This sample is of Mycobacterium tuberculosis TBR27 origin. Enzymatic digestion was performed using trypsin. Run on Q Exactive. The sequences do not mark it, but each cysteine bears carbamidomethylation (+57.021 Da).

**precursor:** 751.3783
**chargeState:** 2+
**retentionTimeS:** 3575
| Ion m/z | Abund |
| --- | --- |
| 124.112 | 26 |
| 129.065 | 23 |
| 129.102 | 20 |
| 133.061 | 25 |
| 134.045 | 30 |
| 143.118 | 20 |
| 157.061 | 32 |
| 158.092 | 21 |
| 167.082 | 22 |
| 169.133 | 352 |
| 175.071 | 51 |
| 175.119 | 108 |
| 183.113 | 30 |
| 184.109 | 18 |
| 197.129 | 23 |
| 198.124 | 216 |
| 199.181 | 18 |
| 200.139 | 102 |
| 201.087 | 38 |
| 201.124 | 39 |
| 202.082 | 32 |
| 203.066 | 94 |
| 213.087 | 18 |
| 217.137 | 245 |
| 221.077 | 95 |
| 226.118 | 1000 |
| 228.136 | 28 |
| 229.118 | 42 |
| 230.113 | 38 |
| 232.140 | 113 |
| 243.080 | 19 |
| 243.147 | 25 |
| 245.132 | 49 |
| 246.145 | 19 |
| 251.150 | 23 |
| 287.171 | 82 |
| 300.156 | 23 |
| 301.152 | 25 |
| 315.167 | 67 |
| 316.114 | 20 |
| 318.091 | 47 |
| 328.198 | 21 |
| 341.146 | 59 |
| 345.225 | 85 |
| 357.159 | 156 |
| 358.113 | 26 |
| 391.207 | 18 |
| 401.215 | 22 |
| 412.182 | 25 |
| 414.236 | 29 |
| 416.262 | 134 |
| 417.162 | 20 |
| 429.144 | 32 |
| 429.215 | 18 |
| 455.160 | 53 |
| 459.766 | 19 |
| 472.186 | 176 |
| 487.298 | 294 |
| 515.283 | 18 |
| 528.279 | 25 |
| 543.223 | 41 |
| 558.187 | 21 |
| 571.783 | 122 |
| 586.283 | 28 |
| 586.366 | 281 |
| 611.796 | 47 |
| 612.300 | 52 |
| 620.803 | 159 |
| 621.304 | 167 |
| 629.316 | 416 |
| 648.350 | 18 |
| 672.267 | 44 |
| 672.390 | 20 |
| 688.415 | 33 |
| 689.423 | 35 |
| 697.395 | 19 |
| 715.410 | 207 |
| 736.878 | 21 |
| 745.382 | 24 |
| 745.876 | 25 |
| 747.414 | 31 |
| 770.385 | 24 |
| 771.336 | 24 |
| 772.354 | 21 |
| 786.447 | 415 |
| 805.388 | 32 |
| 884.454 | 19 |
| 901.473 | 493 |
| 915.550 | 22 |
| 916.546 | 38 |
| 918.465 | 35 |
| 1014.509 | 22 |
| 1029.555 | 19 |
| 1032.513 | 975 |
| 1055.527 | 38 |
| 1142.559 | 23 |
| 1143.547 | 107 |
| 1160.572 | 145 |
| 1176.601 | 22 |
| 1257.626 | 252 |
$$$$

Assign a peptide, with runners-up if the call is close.
LMPQMDAEVAALGR
Confidence: firm

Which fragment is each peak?
158.092 y1-NH3 | 175.119 y1 | 198.124 PQ-CO internal | 201.087 AE internal | 201.124 EV-CO internal | 217.137 a2 | 226.118 PQ internal | 229.118 EV internal | 232.140 y2 | 245.132 b2 | 300.156 AEV internal | 316.114 DAE internal | 328.198 y3-NH3 | 345.225 y3 | 357.159 MPQ internal | 416.262 y4 | 472.186 PQMD internal | 487.298 y5 | 543.223 PQMDA internal | 571.783 y11-H2O^2 | 586.366 y6 | 620.803 y12-NH3^2 | 621.304 y12-NH3^2 13C | 629.316 y12^2 | 672.267 PQMDAE internal | 697.395 y7-H2O | 715.410 y7 | 786.447 y8 | 884.454 y9-NH3 | 901.473 y9 | 1014.509 y10-H2O | 1032.513 y10 | 1142.559 y11-H2O | 1143.547 y11-NH3 | 1160.572 y11 | 1257.626 y12